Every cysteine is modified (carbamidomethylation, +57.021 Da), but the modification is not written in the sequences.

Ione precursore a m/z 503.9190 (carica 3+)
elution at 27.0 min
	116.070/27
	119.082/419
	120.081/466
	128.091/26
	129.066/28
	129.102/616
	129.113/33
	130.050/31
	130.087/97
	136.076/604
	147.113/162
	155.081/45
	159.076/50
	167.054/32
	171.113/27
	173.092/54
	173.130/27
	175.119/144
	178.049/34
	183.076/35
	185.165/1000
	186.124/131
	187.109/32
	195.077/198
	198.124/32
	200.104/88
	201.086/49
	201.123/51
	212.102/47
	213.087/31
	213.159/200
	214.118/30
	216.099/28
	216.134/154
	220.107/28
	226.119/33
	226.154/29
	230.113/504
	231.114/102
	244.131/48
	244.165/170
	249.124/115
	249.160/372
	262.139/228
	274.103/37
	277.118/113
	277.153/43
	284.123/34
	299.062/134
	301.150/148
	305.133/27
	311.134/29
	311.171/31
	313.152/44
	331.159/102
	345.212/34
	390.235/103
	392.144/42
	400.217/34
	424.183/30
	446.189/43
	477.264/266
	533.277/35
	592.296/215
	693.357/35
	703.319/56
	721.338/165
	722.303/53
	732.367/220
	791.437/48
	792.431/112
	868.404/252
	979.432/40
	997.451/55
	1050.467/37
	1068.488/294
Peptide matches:
* LVTQAEFEDSKDK (prob. 99%)
Modifications: none
Calculated mass: 1508.7359 Da
Explained intensity: 50%
Bonds covered: 10 of 12
What each peak is: {"185.165": "a2", "129.102": "y1-H2O", "120.081": "imm(F)", "1068.488": "y9", "477.264": "y4", "868.404": "y7", "262.139": "y2", "592.296": "y5", "213.159": "b2", "721.338": "y6", "147.113": "y1", "301.150": "int. TQA", "390.235": "y3", "331.159": "int. DSK", "130.087": "y1-NH3", "703.319": "y6-H2O", "997.451": "y8", "244.131": "y2-H2O", "313.152": "int. DSK-H2O", "446.189": "int. DSKD", "392.144": "int. FED", "979.432": "y8-H2O", "1050.467": "y9-H2O", "400.217": "int. VTQA", "187.109": "y3-NH3^2"}

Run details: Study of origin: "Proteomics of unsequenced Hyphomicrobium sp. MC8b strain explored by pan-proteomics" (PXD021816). The sample was prepared from Hyphomicrobium sp. MC8b. Recorded for this sample: strain: MC8b; material: cells; medium: mineral minimal medium; time: exponential phase; genome: PRJEB40967. The peptides result from digestion with trypsin. Spectra from Q Exactive HF.